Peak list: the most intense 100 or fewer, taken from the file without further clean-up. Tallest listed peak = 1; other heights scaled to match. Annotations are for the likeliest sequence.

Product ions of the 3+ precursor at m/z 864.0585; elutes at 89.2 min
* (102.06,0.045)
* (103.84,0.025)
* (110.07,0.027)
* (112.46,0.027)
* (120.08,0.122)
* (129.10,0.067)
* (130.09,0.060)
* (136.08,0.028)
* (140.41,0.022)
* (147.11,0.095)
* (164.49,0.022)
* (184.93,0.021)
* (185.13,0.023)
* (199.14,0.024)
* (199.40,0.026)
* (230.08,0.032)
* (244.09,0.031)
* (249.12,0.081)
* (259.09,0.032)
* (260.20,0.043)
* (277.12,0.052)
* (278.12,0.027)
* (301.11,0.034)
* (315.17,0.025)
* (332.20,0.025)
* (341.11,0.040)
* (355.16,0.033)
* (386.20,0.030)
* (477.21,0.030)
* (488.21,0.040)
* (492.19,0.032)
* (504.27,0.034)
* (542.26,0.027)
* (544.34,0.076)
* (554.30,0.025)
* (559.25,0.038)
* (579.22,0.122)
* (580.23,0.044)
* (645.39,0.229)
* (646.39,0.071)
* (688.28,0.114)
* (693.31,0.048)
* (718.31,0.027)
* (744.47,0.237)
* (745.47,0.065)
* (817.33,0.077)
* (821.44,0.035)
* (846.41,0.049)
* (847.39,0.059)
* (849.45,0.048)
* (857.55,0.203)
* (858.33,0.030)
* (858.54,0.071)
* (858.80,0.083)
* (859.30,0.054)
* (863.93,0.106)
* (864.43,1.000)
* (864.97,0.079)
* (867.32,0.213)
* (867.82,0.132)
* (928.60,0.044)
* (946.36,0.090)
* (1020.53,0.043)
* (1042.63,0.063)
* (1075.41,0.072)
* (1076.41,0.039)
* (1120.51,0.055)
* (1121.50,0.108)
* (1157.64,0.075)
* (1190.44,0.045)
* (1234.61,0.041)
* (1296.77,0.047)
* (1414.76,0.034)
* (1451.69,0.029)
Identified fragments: 102.06 immonium E, 129.10 y1-18, 130.09 y1-17, 147.11 y1, 185.13 internal AL, 230.08 internal DN, 244.09 internal NE, 259.09 internal EE, 260.20 y2, 301.11 internal DNA, 488.21 b4, 544.34 y5, 559.25 b5, 645.39 y6, 688.28 b6, 744.47 y7, 745.47 y7 13C, 817.33 b7, 857.55 y8, 858.33 b15-18^2+, 858.80 b15-17^2+, 859.30 b15-17^2+ 13C, 867.32 b15^2+, 867.82 b15^2+ 13C, 928.60 y9, 946.36 b8, 1042.63 y10, 1075.41 b9, 1076.41 b9 13C, 1157.64 y11, 1190.44 b10
Leading candidate: DRTDAEEEEDNEDNALVTGNILK 0.99
Calculated monoisotopic mass: 2589.1678 Da
Precursor mass error: -5.5 ppm
Bonds covered: 16 of 22
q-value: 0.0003

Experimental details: Proteolysis: trypsin. The data were collected using HCD fragmentation.